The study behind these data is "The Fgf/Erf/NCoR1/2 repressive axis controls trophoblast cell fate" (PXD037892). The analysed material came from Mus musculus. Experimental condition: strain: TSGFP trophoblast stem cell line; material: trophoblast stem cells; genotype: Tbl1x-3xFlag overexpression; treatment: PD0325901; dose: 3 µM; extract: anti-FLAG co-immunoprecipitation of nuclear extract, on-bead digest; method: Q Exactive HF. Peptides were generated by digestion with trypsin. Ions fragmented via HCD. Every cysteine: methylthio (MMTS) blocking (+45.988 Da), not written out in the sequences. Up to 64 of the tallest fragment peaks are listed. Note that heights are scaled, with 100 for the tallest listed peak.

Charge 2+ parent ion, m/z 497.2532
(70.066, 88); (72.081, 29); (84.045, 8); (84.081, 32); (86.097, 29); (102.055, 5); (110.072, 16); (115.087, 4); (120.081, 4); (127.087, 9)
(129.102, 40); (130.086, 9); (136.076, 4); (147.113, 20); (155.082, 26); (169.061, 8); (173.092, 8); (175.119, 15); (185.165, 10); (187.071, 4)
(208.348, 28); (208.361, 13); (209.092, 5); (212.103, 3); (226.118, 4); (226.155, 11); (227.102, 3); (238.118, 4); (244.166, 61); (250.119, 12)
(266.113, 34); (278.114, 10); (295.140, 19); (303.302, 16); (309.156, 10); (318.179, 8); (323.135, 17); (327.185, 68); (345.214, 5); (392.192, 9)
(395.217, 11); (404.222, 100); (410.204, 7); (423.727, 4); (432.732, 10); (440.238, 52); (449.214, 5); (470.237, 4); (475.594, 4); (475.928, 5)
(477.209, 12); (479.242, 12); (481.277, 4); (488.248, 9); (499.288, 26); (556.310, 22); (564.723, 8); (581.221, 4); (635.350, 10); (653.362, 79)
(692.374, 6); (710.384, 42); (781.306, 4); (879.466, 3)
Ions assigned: 147.11 is y1 +K, 244.17 is y2 +P, 345.21 is y3 +T, 499.29 is y5 +PG, 556.31 is y6 +G, 653.36 is y7 +P, 327.19 is y7^2, 710.38 is y8 +G, 404.22 is y9^2 +P, 432.73 is y10^2 +G, 187.07 is b2 +EG, 129.10 is y1-H2O, 130.09 is y1-NH3, 226.16 is y2-H2O, 481.28 is y5-H2O, 635.35 is y7-H2O, 318.18 is y7-H2O^2, 692.37 is y8-H2O, 395.22 is y9-H2O^2, 423.73 is y10-H2O^2, 169.06 is b2-H2O, 266.11 is b3-H2O, 323.14 is b4-H2O, 477.21 is b6-H2O, 102.06 is a1, 488.25 is p-H2O^2, 127.09 is internal GP-CO, 155.08 is internal GP, 212.10 is internal GPG, 309.16 is internal GPGP, 410.20 is internal PGPGT, 70.07 is immonium P, 84.05 is immonium E-H2O, 84.08 is immonium K-NH3
Top candidate: EGPGPGPGTPK 0.99
Mods: none | Neutral mass: 992.492 Da | Stretches of unproven order: P7-G8